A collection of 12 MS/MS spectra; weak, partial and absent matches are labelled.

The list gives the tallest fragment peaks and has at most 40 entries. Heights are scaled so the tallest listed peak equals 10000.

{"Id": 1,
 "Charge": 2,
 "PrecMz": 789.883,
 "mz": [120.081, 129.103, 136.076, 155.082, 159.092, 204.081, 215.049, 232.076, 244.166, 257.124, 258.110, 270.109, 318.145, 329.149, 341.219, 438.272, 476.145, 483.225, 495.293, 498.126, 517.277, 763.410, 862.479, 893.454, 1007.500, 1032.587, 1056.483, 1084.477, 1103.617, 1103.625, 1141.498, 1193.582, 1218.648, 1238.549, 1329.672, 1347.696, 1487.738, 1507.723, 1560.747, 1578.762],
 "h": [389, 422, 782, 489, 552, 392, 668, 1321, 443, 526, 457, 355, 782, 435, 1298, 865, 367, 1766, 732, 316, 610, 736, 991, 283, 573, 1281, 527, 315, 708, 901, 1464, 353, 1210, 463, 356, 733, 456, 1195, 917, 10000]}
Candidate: no peptide assigned

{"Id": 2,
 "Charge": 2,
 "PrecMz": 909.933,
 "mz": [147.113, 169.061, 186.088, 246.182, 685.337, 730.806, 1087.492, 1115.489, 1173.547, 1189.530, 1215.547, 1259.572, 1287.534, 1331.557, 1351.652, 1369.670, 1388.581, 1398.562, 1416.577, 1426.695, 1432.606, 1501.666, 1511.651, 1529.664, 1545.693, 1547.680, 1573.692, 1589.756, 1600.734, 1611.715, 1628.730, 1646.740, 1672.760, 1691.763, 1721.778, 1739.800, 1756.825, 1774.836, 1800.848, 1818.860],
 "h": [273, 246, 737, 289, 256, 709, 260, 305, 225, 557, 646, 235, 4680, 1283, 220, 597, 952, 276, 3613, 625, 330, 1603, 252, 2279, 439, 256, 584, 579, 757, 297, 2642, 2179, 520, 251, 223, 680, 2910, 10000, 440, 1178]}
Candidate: GQYTPVGAYLAGDEIVK with a calcium ion in place of two protons (+37.947 Da) (unlocalised)
Match probability: 0.40
Competing matches: anything else (0.60)
Assigned peaks:
y1: 147.113
b2-NH3: 169.061
b2: 186.088
y2: 246.182
y13++: 685.337
y11: 1173.547
b13: 1331.557
y13-H2O: 1351.652
y13: 1369.670
a15: 1545.693
b15: 1573.692
b16: 1672.760
prec: 1818.860

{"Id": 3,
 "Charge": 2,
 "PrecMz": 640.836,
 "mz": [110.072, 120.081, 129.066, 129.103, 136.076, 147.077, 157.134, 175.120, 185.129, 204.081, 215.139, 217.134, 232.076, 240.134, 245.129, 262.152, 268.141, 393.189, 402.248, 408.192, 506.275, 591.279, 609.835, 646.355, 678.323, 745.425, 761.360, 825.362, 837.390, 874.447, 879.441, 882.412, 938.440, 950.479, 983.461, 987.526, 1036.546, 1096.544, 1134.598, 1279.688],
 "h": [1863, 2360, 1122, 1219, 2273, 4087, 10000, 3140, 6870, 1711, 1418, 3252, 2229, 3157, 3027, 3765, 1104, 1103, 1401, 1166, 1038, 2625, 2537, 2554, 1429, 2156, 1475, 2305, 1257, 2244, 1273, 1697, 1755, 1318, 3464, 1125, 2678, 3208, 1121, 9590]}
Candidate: AILTGPHPEFAGA
Match probability: 0.85
Competing matches: anything else (0.15)
Assigned peaks:
Imm-H: 110.072
Imm-F: 120.081
y2-H2O: 129.066
y2: 147.077
a2: 157.134
b2: 185.129
int(TGPH): 393.189
y6: 591.279
y9: 882.412
y10: 983.461
y11: 1096.544
b11: 1134.598

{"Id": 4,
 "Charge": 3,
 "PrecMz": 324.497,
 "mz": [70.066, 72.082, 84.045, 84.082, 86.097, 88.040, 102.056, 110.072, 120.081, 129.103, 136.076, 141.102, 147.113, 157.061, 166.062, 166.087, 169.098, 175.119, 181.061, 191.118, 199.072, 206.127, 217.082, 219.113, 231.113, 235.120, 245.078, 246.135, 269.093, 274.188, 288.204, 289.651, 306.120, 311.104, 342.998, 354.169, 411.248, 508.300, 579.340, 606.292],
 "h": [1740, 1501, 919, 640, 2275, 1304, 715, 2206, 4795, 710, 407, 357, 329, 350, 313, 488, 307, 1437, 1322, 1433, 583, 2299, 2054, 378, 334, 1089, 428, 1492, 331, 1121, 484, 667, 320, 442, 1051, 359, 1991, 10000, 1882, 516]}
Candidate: DEFAPHVR isolated at M+1
Match probability: 0.99
Assigned peaks:
Imm-P: 70.066
Imm-V: 72.082
Imm-E-H2O: 84.045
a1: 88.040
Imm-E: 102.056
Imm-H: 110.072
Imm-F: 120.081
int(AP-CO): 141.102
int(AP): 169.098
y1: 175.119
int(FA-CO): 191.118
y3++: 206.127
a2: 217.082
int(FA): 219.113
int(PH): 235.120
b2: 245.078
y2: 274.188
y3: 411.248
y4: 508.300
y5: 579.340

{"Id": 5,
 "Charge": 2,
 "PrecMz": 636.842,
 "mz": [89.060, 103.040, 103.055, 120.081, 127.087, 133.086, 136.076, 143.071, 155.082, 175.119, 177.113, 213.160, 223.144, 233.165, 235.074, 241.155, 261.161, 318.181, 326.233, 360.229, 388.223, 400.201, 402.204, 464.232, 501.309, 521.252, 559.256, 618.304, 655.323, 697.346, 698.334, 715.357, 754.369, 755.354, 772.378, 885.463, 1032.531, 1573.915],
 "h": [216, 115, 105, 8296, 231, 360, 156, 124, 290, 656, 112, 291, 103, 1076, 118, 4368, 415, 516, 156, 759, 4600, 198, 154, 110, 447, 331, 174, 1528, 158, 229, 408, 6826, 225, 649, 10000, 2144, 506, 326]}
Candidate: [+27.9949]-IVFIGPPGSAMR
Match probability: 0.90
Assigned peaks:
Imm-F: 120.081
int(GP-CO): 127.087
int(GP): 155.082
y1: 175.119
a2: 213.160
b2-H2O: 223.144
int(FI-CO): 233.165
b2: 241.155
int(FI): 261.161
int(FIG): 318.181
a3: 360.229
b3: 388.223
y4: 464.232
b4: 501.309
y5: 521.252
y6: 618.304
y7-H2O: 697.346
y7-NH3: 698.334
y7: 715.357
y8-H2O: 754.369
y8-NH3: 755.354
y8: 772.378
y9: 885.463
y10: 1032.531

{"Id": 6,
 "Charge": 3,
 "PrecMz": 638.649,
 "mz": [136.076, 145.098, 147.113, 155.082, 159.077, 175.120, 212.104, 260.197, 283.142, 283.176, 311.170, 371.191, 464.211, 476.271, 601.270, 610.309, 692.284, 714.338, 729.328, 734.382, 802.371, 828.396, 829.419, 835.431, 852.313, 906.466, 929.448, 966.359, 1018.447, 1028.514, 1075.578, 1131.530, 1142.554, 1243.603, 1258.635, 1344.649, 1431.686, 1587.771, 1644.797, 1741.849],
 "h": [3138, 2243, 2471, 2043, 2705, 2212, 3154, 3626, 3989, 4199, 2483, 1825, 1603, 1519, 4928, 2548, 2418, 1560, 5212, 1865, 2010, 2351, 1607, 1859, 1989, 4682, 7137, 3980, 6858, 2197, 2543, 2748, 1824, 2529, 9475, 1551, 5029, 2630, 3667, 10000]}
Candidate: TAPGGVSTTNVTVQHSSS[+27.9949]R
Match probability: 0.30
Competing matches: TAPGGVSTTNVTVQHSS[+27.9949]SR (0.30); TAPGGVSTTNVTVQHS[+27.9949]SSR (0.30)
Assigned peaks, assuming the first:
a2: 145.098
b2-H2O: 155.082
y1: 175.120
int(PGG): 212.104
int(APGG): 283.142
int(PGGV): 311.170
y4: 464.211
y5: 601.270
y6: 729.328
y7: 828.396
y8: 929.448
y9: 1028.514
y10: 1142.554
y11: 1243.603
y12: 1344.649
y13: 1431.686
y15: 1587.771
y16: 1644.797
y17: 1741.849

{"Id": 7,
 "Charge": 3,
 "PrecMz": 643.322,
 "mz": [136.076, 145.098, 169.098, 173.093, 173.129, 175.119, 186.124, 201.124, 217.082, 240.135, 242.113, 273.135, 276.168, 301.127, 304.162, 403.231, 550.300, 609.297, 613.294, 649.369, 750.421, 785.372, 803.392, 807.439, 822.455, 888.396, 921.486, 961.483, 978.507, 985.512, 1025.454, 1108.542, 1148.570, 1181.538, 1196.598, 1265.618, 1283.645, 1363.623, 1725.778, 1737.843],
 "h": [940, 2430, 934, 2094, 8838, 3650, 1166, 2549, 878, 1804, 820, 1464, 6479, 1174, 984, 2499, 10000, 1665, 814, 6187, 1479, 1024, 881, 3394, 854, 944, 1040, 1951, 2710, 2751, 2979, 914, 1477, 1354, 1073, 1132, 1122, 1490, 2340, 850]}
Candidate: ATSEAK[+57.0215]SAFGNGTVFVER
Match probability: 0.40
Competing matches: ATSE[+57.0215]AKSAFGNGTVFVER (0.30); anything else (0.30)
Assigned peaks, assuming the first:
a2: 145.098
b2: 173.093
int(TV-CO): 173.129
y1: 175.119
int(TV): 201.124
int(SE): 217.082
b3-H2O: 242.113
y2: 304.162
y3: 403.231
y4: 550.300
y5: 649.369
y6: 750.421
b8: 803.392
y7: 807.439
y8: 921.486
y9-NH3: 961.483
y9: 978.507
y10-NH3: 1108.542
y11: 1196.598
y12: 1283.645
y16-H2O: 1737.843

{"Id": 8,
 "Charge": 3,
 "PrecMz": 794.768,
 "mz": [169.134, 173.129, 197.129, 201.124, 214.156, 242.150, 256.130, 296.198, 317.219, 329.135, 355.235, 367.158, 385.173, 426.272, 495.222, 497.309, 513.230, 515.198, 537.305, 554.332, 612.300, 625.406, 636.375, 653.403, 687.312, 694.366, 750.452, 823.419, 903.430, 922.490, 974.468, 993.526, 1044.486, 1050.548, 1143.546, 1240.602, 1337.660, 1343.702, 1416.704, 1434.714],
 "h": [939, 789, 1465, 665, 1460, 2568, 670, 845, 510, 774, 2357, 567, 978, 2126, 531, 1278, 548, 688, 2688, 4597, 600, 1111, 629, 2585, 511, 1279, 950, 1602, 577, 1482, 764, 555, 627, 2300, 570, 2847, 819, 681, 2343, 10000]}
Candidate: [+57.0215]-LAIAAGVPVVPGTEGAVETFEAVK
Match probability: 0.75
Competing matches: anything else (0.25)
Assigned peaks:
int(VP-CO): 169.134
int(VP): 197.129
a2: 214.156
b2: 242.150
int(PGT): 256.130
int(VPV): 296.198
y3: 317.219
b3: 355.235
int(PGTE): 385.173
b4: 426.272
b5: 497.309
int(PGTEGA): 513.230
b6: 554.332
a7: 625.406
b7: 653.403
b8: 750.452
y7: 823.419
y8: 922.490
y9: 993.526
y10: 1050.548
y13: 1337.660
y14-H2O: 1416.704
y14: 1434.714

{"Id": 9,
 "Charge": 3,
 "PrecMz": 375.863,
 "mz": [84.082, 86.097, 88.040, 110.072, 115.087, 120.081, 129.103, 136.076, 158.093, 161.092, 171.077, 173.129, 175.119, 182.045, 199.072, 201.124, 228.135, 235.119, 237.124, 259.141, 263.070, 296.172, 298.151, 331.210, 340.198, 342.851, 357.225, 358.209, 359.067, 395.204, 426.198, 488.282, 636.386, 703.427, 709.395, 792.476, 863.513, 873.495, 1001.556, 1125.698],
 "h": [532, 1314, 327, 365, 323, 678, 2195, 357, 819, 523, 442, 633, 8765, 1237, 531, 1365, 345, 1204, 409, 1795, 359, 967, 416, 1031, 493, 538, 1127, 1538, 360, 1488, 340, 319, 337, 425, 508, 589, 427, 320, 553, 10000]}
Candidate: DM[+15.9949]AGVLKPHAA
Match probability: 0.85
Competing matches: anything else (0.15)
Assigned peaks:
Imm-K-NH3: 84.082
Imm-L/I: 86.097
a1: 88.040
Imm-H: 110.072
y2: 161.092
b2-CH4SO: 199.072
b2: 263.070
y3: 298.151
y4: 395.204
b5-CH4SO: 426.198
y6: 636.386
y8: 792.476
y9: 863.513

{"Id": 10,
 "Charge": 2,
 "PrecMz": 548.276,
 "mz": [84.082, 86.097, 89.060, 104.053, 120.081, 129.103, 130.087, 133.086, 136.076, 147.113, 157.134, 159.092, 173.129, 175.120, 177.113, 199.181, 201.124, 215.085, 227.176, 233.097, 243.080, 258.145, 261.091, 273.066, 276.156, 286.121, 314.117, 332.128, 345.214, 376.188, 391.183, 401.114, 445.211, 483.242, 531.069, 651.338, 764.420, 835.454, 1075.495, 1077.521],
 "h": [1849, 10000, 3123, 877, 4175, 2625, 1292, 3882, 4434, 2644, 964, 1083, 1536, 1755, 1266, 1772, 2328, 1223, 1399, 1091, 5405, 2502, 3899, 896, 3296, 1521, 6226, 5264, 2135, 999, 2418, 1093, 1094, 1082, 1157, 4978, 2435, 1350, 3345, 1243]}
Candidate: [+27.9949]-MTAILFDEK
Match probability: 0.80
Competing matches: MT[+27.9949]AILFDEK (0.05)
Assigned peaks, assuming the first:
Imm-K-NH3: 84.082
Imm-L/I: 86.097
Imm-M: 104.053
Imm-F: 120.081
y1-H2O: 129.103
y1-NH3: 130.087
y1: 147.113
int(IL-CO): 199.181
int(IL): 227.176
a2: 233.097
b2-H2O: 243.080
y2-H2O: 258.145
b2: 261.091
y2: 276.156
b3-H2O: 314.117
b3: 332.128
int(LFD): 376.188
y3: 391.183
b4: 445.211
y5: 651.338
y6: 764.420
y7: 835.454

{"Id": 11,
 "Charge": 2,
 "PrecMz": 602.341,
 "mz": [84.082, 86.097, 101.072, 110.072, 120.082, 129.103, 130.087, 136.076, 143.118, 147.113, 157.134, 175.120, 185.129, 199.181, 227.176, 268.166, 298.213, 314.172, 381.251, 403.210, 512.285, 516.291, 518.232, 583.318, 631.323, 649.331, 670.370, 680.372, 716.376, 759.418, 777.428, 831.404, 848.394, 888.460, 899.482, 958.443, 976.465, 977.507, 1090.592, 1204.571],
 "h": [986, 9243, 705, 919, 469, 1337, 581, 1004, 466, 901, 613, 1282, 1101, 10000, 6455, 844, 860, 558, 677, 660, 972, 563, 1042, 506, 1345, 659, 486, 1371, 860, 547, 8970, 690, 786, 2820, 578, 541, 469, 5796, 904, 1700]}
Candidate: ILAT[+27.9949]PPAHIDK
Match probability: 0.90
Assigned peaks:
Imm-K-NH3: 84.082
Imm-L/I: 86.097
Imm-H: 110.072
y1-H2O: 129.103
y1-NH3: 130.087
y1: 147.113
int(LA-CO): 157.134
int(LA): 185.129
a2: 199.181
b2: 227.176
b3: 298.213
int(LAT[+27.9949]): 314.172
int(PPAH): 403.210
y4: 512.285
int(PPAHI): 516.291
y5: 583.318
int(PPAHID): 631.323
y6: 680.372
y7-H2O: 759.418
y7: 777.428
y8-H2O: 888.460
y9: 977.507
y10: 1090.592

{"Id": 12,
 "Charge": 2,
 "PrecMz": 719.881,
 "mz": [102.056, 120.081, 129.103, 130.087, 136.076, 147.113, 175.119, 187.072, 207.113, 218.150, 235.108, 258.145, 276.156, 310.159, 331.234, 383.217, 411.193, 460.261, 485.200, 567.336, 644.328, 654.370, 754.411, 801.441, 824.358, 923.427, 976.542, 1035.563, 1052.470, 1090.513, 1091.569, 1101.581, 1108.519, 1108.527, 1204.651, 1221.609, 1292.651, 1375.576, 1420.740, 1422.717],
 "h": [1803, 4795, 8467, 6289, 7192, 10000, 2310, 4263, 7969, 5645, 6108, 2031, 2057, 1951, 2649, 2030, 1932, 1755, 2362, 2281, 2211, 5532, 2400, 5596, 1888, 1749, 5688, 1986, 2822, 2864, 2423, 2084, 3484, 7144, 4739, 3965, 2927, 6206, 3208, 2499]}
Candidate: AYLDGPQIVELAK, carrying a sodium ion in place of a proton (+21.982 Da) at an undetermined site
Match probability: 0.90
Assigned peaks:
Imm-E: 102.056
y1-H2O: 129.103
y1-NH3: 130.087
Imm-Y: 136.076
y1: 147.113
a2: 207.113
y2: 218.150
b2: 235.108
y3: 331.234
b4: 485.200
b10-H2O: 1090.513
y10: 1091.569
b10: 1108.527
y11: 1204.651
b11: 1221.609
b12: 1292.651

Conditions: Sample: Sordaria macrospora. The digesting enzyme was trypsin. The mass spectrometer was Q Exactive HF. Note that fragments of known charge are reported as if singly charged.